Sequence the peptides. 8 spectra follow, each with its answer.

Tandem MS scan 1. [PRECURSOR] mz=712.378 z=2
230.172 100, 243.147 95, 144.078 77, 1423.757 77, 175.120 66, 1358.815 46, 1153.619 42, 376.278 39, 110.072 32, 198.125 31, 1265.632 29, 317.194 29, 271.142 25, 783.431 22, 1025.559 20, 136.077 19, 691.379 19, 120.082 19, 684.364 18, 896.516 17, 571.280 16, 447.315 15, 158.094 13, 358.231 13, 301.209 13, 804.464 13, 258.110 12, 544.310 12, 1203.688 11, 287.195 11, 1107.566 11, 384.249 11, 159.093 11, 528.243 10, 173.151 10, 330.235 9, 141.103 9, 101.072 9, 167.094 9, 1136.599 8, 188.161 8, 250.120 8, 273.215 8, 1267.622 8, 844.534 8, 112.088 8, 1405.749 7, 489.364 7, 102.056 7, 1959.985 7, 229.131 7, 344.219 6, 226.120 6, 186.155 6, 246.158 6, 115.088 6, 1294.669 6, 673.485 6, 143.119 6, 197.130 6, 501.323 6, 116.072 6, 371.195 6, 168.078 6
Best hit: [TMT6plex]-GAWFLTSDAAR
Confidence in the match: confident, 99%
Theoretical neutral mass: 1422.7459 Da | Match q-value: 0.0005 | From protein: Glycosyl hydrolase (H16_B2250, Q0JYZ2) | Neutral mass: 1422.741 Da
What each peak is:
230.172 100 (cleaved tag), 243.147 95 (unknown), 144.078 77 (unknown), 1423.757 77 (p), 175.120 66 (y1), 1358.815 46 (unknown), 1153.619 42 (unknown), 376.278 39 (unknown), 110.072 32 (unknown), 198.125 31 (unknown), 1265.632 29 (unknown), 317.194 29 (y3), 271.142 25 (unknown), 783.431 22 (unknown), 1025.559 20 (unknown), 136.077 19 (unknown), 691.379 19 (b4), 120.082 19 (imm. F), 684.364 18 (unknown), 896.516 17 (unknown), 571.280 16 (unknown), 447.315 15 (unknown), 158.094 13 (y1-NH3), 358.231 13 (b2), 301.209 13 (unknown), 804.464 13 (b5), 258.110 12 (unknown), 544.310 12 (b3), 1203.688 11 (unknown), 287.195 11 (b1), 1107.566 11 (b8), 384.249 11 (unknown), 159.093 11 (imm. W), 528.243 10 (unknown), 173.151 10 (unknown), 330.235 9 (a2), 141.103 9 (unknown), 101.072 9 (unknown), 167.094 9 (unknown), 1136.599 8 (unknown), 188.161 8 (unknown), 250.120 8 (unknown), 273.215 8 (unknown), 1267.622 8 (unknown), 844.534 8 (unknown), 112.088 8 (imm. R-NH3), 1405.749 7 (unknown), 489.364 7 (unknown), 102.056 7 (unknown), 1959.985 7 (unknown), 229.131 7 (y2-NH3), 344.219 6 (unknown), 226.120 6 (unknown), 186.155 6 (unknown), 246.158 6 (y2), 115.088 6 (unknown), 1294.669 6 (unknown), 673.485 6 (unknown), 143.119 6 (unknown), 197.130 6 (unknown), 501.323 6 (unknown), 116.072 6 (unknown), 371.195 6 (unknown), 168.078 6 (unknown)

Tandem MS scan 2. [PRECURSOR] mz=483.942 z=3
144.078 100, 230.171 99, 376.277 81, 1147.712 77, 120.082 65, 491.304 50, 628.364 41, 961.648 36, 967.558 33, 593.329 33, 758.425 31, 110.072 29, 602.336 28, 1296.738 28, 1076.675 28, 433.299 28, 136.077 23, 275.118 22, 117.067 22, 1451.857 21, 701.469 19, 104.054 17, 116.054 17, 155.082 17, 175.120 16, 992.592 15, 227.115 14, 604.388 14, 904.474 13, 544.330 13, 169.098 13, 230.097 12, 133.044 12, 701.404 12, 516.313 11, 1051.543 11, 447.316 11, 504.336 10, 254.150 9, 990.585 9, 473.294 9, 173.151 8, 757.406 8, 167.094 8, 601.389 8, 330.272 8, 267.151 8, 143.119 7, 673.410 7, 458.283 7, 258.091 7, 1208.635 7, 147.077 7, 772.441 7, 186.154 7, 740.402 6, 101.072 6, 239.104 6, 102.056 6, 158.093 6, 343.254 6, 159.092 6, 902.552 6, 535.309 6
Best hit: [TMT6plex]-LDSGVGVC[Carbamidomethyl]GK[TMT6plex]
Confidence in the match: confident, 99%
Theoretical neutral mass: 1448.8063 Da | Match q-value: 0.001 | From protein: Metalloprotease TldD (tldD, Q0KCK6) | Neutral mass: 1448.804 Da
What each peak is:
144.078 100 (unknown), 230.171 99 (cleaved tag), 376.277 81 (y1), 1147.712 77 (unknown), 120.082 65 (unknown), 491.304 50 (unknown), 628.364 41 (unknown), 961.648 36 (unknown), 967.558 33 (unknown), 593.329 33 (y3), 758.425 31 (b6), 110.072 29 (unknown), 602.336 28 (b4), 1296.738 28 (unknown), 1076.675 28 (unknown), 433.299 28 (y2), 136.077 23 (unknown), 275.118 22 (unknown), 117.067 22 (unknown), 1451.857 21 (unknown), 701.469 19 (unknown), 104.054 17 (unknown), 116.054 17 (unknown), 155.082 17 (unknown), 175.120 16 (unknown), 992.592 15 (unknown), 227.115 14 (unknown), 604.388 14 (unknown), 904.474 13 (unknown), 544.330 13 (unknown), 169.098 13 (unknown), 230.097 12 (unknown), 133.044 12 (imm. C(cam)), 701.404 12 (b5), 516.313 11 (unknown), 1051.543 11 (unknown), 447.316 11 (unknown), 504.336 10 (unknown), 254.150 9 (unknown), 990.585 9 (unknown), 473.294 9 (unknown), 173.151 8 (unknown), 757.406 8 (unknown), 167.094 8 (unknown), 601.389 8 (unknown), 330.272 8 (unknown), 267.151 8 (unknown), 143.119 7 (unknown), 673.410 7 (a5), 458.283 7 (b2), 258.091 7 (unknown), 1208.635 7 (unknown), 147.077 7 (unknown), 772.441 7 (unknown), 186.154 7 (unknown), 740.402 6 (unknown), 101.072 6 (unknown), 239.104 6 (unknown), 102.056 6 (unknown), 158.093 6 (unknown), 343.254 6 (b1), 159.092 6 (unknown), 902.552 6 (unknown), 535.309 6 (unknown)

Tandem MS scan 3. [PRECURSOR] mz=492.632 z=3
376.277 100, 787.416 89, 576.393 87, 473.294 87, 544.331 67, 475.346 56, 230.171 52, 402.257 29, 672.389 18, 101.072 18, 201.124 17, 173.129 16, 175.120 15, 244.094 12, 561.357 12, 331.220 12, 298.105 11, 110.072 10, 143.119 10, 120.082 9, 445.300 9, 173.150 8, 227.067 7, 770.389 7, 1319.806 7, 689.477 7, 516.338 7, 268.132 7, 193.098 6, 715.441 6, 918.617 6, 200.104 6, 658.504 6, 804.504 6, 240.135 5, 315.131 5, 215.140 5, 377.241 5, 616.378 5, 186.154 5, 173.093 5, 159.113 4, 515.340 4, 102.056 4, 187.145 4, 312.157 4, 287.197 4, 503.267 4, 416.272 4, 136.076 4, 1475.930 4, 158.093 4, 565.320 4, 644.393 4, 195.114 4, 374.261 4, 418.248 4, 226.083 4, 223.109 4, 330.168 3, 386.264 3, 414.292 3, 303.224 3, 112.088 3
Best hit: [TMT6plex]-TAAAQDITVK[TMT6plex]
Confidence in the match: confident, 99%
Theoretical neutral mass: 1474.8761 Da | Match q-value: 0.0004 | From protein: ATP-dependent Clp protease ATP-binding subunit (clpC2, Q0K1F3) | Neutral mass: 1474.874 Da
What each peak is:
376.277 100 (y1), 787.416 89 (b6), 576.393 87 (y3), 473.294 87 (b3), 544.331 67 (b4), 475.346 56 (y2), 230.171 52 (cleaved tag), 402.257 29 (b2), 672.389 18 (b5), 101.072 18 (imm. Q), 201.124 17 (int TV), 173.129 16 (int TV-CO), 175.120 15 (unknown), 244.094 12 (int QD), 561.357 12 (unknown), 331.220 12 (b1), 298.105 11 (unknown), 110.072 10 (unknown), 143.119 10 (unknown), 120.082 9 (unknown), 445.300 9 (a3), 173.150 8 (unknown), 227.067 7 (unknown), 770.389 7 (b6-NH3), 1319.806 7 (unknown), 689.477 7 (y4), 516.338 7 (a4), 268.132 7 (unknown), 193.098 6 (unknown), 715.441 6 (unknown), 918.617 6 (unknown), 200.104 6 (int AQ), 658.504 6 (unknown), 804.504 6 (y5), 240.135 5 (unknown), 315.131 5 (int AQD), 215.140 5 (int IT), 377.241 5 (unknown), 616.378 5 (unknown), 186.154 5 (unknown), 173.093 5 (unknown), 159.113 4 (unknown), 515.340 4 (unknown), 102.056 4 (unknown), 187.145 4 (int IT-CO), 312.157 4 (int DIT-H2O), 287.197 4 (unknown), 503.267 4 (unknown), 416.272 4 (unknown), 136.076 4 (unknown), 1475.930 4 (unknown), 158.093 4 (unknown), 565.320 4 (unknown), 644.393 4 (a5), 195.114 4 (unknown), 374.261 4 (a2), 418.248 4 (unknown), 226.083 4 (unknown), 223.109 4 (unknown), 330.168 3 (int DIT), 386.264 3 (unknown), 414.292 3 (unknown), 303.224 3 (a1), 112.088 3 (unknown)

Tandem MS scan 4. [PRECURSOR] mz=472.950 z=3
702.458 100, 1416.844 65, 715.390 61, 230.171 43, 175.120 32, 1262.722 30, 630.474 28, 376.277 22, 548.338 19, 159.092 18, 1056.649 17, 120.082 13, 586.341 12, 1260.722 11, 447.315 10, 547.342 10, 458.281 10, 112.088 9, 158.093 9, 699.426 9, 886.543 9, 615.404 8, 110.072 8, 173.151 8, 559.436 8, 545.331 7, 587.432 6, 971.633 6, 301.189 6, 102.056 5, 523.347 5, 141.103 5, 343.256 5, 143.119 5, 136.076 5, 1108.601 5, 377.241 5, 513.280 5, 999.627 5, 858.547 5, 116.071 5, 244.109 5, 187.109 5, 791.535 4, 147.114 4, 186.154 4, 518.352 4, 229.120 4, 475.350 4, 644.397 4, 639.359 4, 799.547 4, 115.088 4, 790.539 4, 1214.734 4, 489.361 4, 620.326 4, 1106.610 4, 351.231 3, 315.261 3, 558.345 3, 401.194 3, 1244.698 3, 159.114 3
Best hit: [TMT6plex]-K[TMT6plex]DPSLGWR
Confidence in the match: confident, 98%
Theoretical neutral mass: 1415.8291 Da | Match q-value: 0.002 | Neutral mass: 1415.828 Da
What each peak is:
702.458 100 (b2), 1416.844 65 (p), 715.390 61 (y6), 230.171 43 (cleaved tag), 175.120 32 (y1), 1262.722 30 (unknown), 630.474 28 (unknown), 376.277 22 (unknown), 548.338 19 (unknown), 159.092 18 (imm. W), 1056.649 17 (b6), 120.082 13 (unknown), 586.341 12 (unknown), 1260.722 11 (unknown), 447.315 10 (unknown), 547.342 10 (unknown), 458.281 10 (unknown), 112.088 9 (imm. R-NH3), 158.093 9 (y1-NH3), 699.426 9 (unknown), 886.543 9 (b4), 615.404 8 (unknown), 110.072 8 (unknown), 173.151 8 (unknown), 559.436 8 (a1), 545.331 7 (unknown), 587.432 6 (b1), 971.633 6 (a5), 301.189 6 (unknown), 102.056 5 (unknown), 523.347 5 (unknown), 141.103 5 (unknown), 343.256 5 (unknown), 143.119 5 (unknown), 136.076 5 (unknown), 1108.601 5 (unknown), 377.241 5 (unknown), 513.280 5 (unknown), 999.627 5 (b5), 858.547 5 (a4), 116.071 5 (unknown), 244.109 5 (unknown), 187.109 5 (unknown), 791.535 4 (unknown), 147.114 4 (unknown), 186.154 4 (unknown), 518.352 4 (unknown), 229.120 4 (unknown), 475.350 4 (unknown), 644.397 4 (unknown), 639.359 4 (unknown), 799.547 4 (unknown), 115.088 4 (unknown), 790.539 4 (unknown), 1214.734 4 (unknown), 489.361 4 (unknown), 620.326 4 (unknown), 1106.610 4 (unknown), 351.231 3 (unknown), 315.261 3 (unknown), 558.345 3 (unknown), 401.194 3 (y3-NH3), 1244.698 3 (unknown), 159.114 3 (unknown)

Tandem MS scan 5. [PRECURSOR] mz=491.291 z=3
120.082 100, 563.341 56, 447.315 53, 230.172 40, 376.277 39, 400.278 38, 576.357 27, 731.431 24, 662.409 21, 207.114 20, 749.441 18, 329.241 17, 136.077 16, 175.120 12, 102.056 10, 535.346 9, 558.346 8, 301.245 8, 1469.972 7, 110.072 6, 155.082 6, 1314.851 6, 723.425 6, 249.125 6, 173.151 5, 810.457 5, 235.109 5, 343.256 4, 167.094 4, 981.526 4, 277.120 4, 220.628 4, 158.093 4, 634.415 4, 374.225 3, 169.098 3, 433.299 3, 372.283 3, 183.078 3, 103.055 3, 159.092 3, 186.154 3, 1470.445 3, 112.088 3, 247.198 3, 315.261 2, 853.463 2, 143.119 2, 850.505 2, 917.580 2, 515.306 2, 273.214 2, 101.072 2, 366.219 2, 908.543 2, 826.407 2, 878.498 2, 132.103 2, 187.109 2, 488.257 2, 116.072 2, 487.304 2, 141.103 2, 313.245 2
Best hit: [TMT6plex]-VAYVSFEAK[TMT6plex]
Confidence in the match: confident, 99%
Theoretical neutral mass: 1470.8488 Da | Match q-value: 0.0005 | From protein: Tol-Pal system protein TolB (tolB, Q0K7W5) | Neutral mass: 1470.851 Da
What each peak is:
120.082 100 (imm. F), 563.341 56 (b3), 447.315 53 (y2), 230.172 40 (cleaved tag), 376.277 39 (y1), 400.278 38 (b2), 576.357 27 (y3), 731.431 24 (b5-H2O), 662.409 21 (b4), 207.114 20 (int AY-CO), 749.441 18 (b5), 329.241 17 (b1), 136.077 16 (imm. Y), 175.120 12 (unknown), 102.056 10 (imm. E), 535.346 9 (a3), 558.346 8 (y3-H2O), 301.245 8 (a1), 1469.972 7 (unknown), 110.072 6 (unknown), 155.082 6 (unknown), 1314.851 6 (unknown), 723.425 6 (y4), 249.125 6 (int FE-CO), 173.151 5 (unknown), 810.457 5 (y5), 235.109 5 (int AY), 343.256 4 (unknown), 167.094 4 (unknown), 981.526 4 (unknown), 277.120 4 (int FE), 220.628 4 (unknown), 158.093 4 (unknown), 634.415 4 (a4), 374.225 3 (unknown), 169.098 3 (int VS-H2O), 433.299 3 (unknown), 372.283 3 (a2), 183.078 3 (unknown), 103.055 3 (unknown), 159.092 3 (unknown), 186.154 3 (unknown), 1470.445 3 (unknown), 112.088 3 (unknown), 247.198 3 (unknown), 315.261 2 (unknown), 853.463 2 (unknown), 143.119 2 (unknown), 850.505 2 (unknown), 917.580 2 (unknown), 515.306 2 (unknown), 273.214 2 (unknown), 101.072 2 (unknown), 366.219 2 (unknown), 908.543 2 (unknown), 826.407 2 (unknown), 878.498 2 (b6-H2O), 132.103 2 (unknown), 187.109 2 (int VS), 488.257 2 (unknown), 116.072 2 (unknown), 487.304 2 (unknown), 141.103 2 (unknown), 313.245 2 (unknown)

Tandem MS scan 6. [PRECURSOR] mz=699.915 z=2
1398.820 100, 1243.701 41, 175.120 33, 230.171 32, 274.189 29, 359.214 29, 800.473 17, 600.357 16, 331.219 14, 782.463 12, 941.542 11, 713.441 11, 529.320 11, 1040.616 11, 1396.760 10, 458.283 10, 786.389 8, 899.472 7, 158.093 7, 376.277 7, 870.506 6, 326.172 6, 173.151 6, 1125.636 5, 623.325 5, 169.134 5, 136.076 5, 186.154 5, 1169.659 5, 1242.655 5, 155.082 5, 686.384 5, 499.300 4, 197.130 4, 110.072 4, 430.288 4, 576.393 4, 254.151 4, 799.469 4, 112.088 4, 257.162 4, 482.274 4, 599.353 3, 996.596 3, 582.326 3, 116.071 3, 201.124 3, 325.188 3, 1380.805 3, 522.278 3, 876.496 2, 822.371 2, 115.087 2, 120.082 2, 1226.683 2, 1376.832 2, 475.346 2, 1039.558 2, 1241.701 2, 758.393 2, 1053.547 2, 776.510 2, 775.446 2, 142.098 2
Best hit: [TMT6plex]-EVAALSPVEVR
Confidence in the match: probable, 90%
Theoretical neutral mass: 1397.8081 Da | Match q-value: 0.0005 | From protein: ATP phosphoribosyltransferase regulatory subunit (hisZ, Q0K971) | Neutral mass: 1397.815 Da
What each peak is:
1398.820 100 (p), 1243.701 41 (unknown), 175.120 33 (y1), 230.171 32 (cleaved tag), 274.189 29 (y2), 359.214 29 (b1), 800.473 17 (b6), 600.357 16 (b4), 331.219 14 (a1), 782.463 12 (b6-H2O), 941.542 11 (y9), 713.441 11 (b5), 529.320 11 (b3), 1040.616 11 (y10), 1396.760 10 (unknown), 458.283 10 (b2), 786.389 8 (unknown), 899.472 7 (unknown), 158.093 7 (y1-NH3), 376.277 7 (unknown), 870.506 6 (y8), 326.172 6 (int PVE), 173.151 6 (unknown), 1125.636 5 (b9), 623.325 5 (unknown), 169.134 5 (int PV-CO), 136.076 5 (unknown), 186.154 5 (unknown), 1169.659 5 (unknown), 1242.655 5 (unknown), 155.082 5 (unknown), 686.384 5 (y6), 499.300 4 (unknown), 197.130 4 (int PV), 110.072 4 (unknown), 430.288 4 (a2), 576.393 4 (unknown), 254.151 4 (unknown), 799.469 4 (y7), 112.088 4 (imm. R-NH3), 257.162 4 (y2-NH3), 482.274 4 (unknown), 599.353 3 (y5), 996.596 3 (b8), 582.326 3 (y5-NH3), 116.071 3 (unknown), 201.124 3 (int LS), 325.188 3 (unknown), 1380.805 3 (unknown), 522.278 3 (unknown), 876.496 2 (unknown), 822.371 2 (unknown), 115.087 2 (unknown), 120.082 2 (unknown), 1226.683 2 (unknown), 1376.832 2 (unknown), 475.346 2 (unknown), 1039.558 2 (unknown), 1241.701 2 (unknown), 758.393 2 (unknown), 1053.547 2 (unknown), 776.510 2 (unknown), 775.446 2 (unknown), 142.098 2 (unknown)

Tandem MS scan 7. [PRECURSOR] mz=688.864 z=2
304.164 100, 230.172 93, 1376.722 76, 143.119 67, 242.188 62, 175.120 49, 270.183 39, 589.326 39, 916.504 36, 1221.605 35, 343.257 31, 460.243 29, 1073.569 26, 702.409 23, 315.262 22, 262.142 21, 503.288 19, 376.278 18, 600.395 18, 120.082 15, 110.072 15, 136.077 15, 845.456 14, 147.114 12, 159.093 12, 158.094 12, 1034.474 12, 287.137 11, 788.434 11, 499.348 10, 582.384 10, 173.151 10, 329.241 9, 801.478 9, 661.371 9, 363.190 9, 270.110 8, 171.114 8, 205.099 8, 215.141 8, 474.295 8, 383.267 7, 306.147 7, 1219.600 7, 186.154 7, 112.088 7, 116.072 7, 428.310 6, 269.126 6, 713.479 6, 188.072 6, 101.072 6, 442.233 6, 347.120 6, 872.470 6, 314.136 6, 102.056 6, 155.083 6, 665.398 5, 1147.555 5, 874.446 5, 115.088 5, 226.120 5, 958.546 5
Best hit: [TMT6plex]-IC[Carbamidomethyl]WVGLDER
Confidence in the match: confident, 99%
Theoretical neutral mass: 1375.7121 Da | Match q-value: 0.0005 | From protein: Urocanate hydratase (hutU1, Q0K7C9) | Neutral mass: 1375.713 Da
What each peak is:
304.164 100 (y2), 230.172 93 (cleaved tag), 1376.722 76 (p), 143.119 67 (unknown), 242.188 62 (unknown), 175.120 49 (y1), 270.183 39 (int VGL), 589.326 39 (unknown), 916.504 36 (unknown), 1221.605 35 (unknown), 343.257 31 (b1), 460.243 29 (unknown), 1073.569 26 (b7), 702.409 23 (unknown), 315.262 22 (a1), 262.142 21 (unknown), 503.288 19 (b2), 376.278 18 (unknown), 600.395 18 (unknown), 120.082 15 (unknown), 110.072 15 (unknown), 136.077 15 (unknown), 845.456 14 (b5), 147.114 12 (unknown), 159.093 12 (imm. W), 158.094 12 (y1-NH3), 1034.474 12 (y8), 287.137 11 (y2-NH3), 788.434 11 (b4), 499.348 10 (unknown), 582.384 10 (unknown), 173.151 10 (unknown), 329.241 9 (unknown), 801.478 9 (unknown), 661.371 9 (a3), 363.190 9 (unknown), 270.110 8 (unknown), 171.114 8 (unknown), 205.099 8 (unknown), 215.141 8 (unknown), 474.295 8 (unknown), 383.267 7 (unknown), 306.147 7 (unknown), 1219.600 7 (unknown), 186.154 7 (unknown), 112.088 7 (imm. R-NH3), 116.072 7 (unknown), 428.310 6 (unknown), 269.126 6 (unknown), 713.479 6 (unknown), 188.072 6 (unknown), 101.072 6 (unknown), 442.233 6 (unknown), 347.120 6 (unknown), 872.470 6 (unknown), 314.136 6 (unknown), 102.056 6 (imm. E), 155.083 6 (unknown), 665.398 5 (unknown), 1147.555 5 (unknown), 874.446 5 (y7), 115.088 5 (unknown), 226.120 5 (unknown), 958.546 5 (b6)

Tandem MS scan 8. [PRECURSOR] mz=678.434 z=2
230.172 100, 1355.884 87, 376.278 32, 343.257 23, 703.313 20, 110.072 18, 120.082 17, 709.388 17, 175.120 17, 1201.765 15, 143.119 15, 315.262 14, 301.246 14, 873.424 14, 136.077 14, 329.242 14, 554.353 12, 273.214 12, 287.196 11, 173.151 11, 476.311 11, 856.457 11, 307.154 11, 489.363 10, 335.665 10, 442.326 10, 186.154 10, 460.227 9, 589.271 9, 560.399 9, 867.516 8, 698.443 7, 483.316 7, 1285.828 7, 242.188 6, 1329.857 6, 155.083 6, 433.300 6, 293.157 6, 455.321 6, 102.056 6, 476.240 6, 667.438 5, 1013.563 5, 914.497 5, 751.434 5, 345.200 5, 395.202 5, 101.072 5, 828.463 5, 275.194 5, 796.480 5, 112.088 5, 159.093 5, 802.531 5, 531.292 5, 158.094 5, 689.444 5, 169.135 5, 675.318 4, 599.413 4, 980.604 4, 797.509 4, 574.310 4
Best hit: [TMT6plex]-GPVAIEAIK[TMT6plex]
Confidence in the match: confident, 99%
Theoretical neutral mass: 1354.8590 Da | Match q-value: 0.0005 | From protein: Fumarate hydratase class I (fumA, Q0K8Q6) | Neutral mass: 1354.853 Da
What each peak is:
230.172 100 (cleaved tag), 1355.884 87 (unknown), 376.278 32 (y1), 343.257 23 (unknown), 703.313 20 (unknown), 110.072 18 (unknown), 120.082 17 (unknown), 709.388 17 (unknown), 175.120 17 (unknown), 1201.765 15 (unknown), 143.119 15 (unknown), 315.262 14 (unknown), 301.246 14 (unknown), 873.424 14 (unknown), 136.077 14 (unknown), 329.242 14 (unknown), 554.353 12 (b4), 273.214 12 (unknown), 287.196 11 (b1), 173.151 11 (unknown), 476.311 11 (unknown), 856.457 11 (unknown), 307.154 11 (unknown), 489.363 10 (y2), 335.665 10 (unknown), 442.326 10 (unknown), 186.154 10 (unknown), 460.227 9 (unknown), 589.271 9 (unknown), 560.399 9 (y3), 867.516 8 (b7), 698.443 7 (unknown), 483.316 7 (b3), 1285.828 7 (unknown), 242.188 6 (unknown), 1329.857 6 (unknown), 155.083 6 (unknown), 433.300 6 (unknown), 293.157 6 (unknown), 455.321 6 (a3), 102.056 6 (imm. E), 476.240 6 (unknown), 667.438 5 (b5), 1013.563 5 (unknown), 914.497 5 (unknown), 751.434 5 (unknown), 345.200 5 (unknown), 395.202 5 (unknown), 101.072 5 (unknown), 828.463 5 (unknown), 275.194 5 (unknown), 796.480 5 (b6), 112.088 5 (unknown), 159.093 5 (unknown), 802.531 5 (y5), 531.292 5 (unknown), 158.094 5 (unknown), 689.444 5 (y4), 169.135 5 (unknown), 675.318 4 (unknown), 599.413 4 (unknown), 980.604 4 (b8), 797.509 4 (unknown), 574.310 4 (unknown)

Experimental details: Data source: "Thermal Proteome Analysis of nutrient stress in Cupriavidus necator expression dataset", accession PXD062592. The origin of the sample is Cupriavidus necator H16. Proteins were cut into peptides with trypsin. Acquisition was done on Q Exactive. Charge deconvolution was applied to those fragments whose charge was readable.